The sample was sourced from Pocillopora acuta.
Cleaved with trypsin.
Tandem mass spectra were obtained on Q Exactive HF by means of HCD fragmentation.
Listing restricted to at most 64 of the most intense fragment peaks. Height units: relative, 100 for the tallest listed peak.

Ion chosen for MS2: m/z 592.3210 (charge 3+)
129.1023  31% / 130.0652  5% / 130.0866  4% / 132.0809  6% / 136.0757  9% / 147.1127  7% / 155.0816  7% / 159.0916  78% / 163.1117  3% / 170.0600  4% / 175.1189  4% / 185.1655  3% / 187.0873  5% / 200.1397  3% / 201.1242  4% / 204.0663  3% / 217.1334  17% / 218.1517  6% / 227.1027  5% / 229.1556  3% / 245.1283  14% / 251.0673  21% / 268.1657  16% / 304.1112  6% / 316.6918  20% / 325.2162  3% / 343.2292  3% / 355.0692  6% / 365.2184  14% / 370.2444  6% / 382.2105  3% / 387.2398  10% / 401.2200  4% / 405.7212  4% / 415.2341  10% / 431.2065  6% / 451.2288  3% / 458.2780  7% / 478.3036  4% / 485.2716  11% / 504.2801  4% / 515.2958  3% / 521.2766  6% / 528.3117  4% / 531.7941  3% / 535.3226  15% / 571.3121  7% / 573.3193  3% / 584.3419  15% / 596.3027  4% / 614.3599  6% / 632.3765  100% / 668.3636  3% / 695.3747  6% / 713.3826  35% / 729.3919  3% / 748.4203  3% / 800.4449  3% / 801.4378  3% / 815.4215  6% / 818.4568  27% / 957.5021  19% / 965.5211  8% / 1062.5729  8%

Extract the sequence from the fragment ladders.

Precursor at m/z 592.3210 and 3+, hence neutral mass 1773.941 Da.

For the y series, read from the C-terminus and start from water plus a proton (19.018):
y1 147.1127: +128.0949 = K
y2 218.1517: +71.0390 = A
y3 365.2184: +147.0667 = F
y4 478.3036: +113.0852 = L/I
y5 535.3226: +57.0190 = G
y6 632.3765: +97.0539 = P
y7 818.4568: +186.0803 = W
y8 965.5211: +147.0643 = F
y9 1062.5729: +97.0518 = P
Last y ion to MH+: 712.38 = a stretch that the mass alone does not identify

b series read N-terminus first; origin at a proton (1.007):
b? 370.2444: +369.2371 = a stretch that the mass alone does not identify
b? 485.2716: +115.0272 = D
b? 584.3419: +99.0703 = V
b? 713.3826: +129.0407 = E
b? 957.5021: +244.1195 = a gap, perhaps F + P, or L/I + M

Sequence with mass gaps: [369.2371 Da]DVEPFWPGLFAK. Leu and Ile weigh the same, so both are written L.

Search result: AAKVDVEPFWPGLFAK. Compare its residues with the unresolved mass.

Gap 369.2371 -> AAKV (369.238)
The whole peptide comes to 1773.945 Da, against 1773.941 measured.

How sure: 99%
Ion assignments: 632.3765 = y6, 159.0916 = W immonium, 713.3826 = b7, 129.1023 = y1-H2O, 818.4568 = y7, 316.6918 = y6(2+), 957.5021 = b9, 217.1334 = internal-PF-CO, 268.1657 = y5(2+), 584.3419 = b6, 535.3226 = y5, 245.1283 = internal-PF, 365.2184 = y3, 485.2716 = b5, 415.2341 = internal-PGLF, 965.5211 = y8, 1062.5729 = y9, 147.1127 = y1, 155.0816 = internal-PG, 695.3747 = b7-H2O, 218.1517 = y2, 431.2065 = internal-PFW, 370.2444 = b4, 227.1027 = internal-EP, 478.3036 = y4, 401.2200 = y7-NH3(2+), 405.7212 = b8(2+), 130.0866 = y1-NH3, 201.1242 = y2-NH3, 531.7941 = y9(2+), 200.1397 = y2-H2O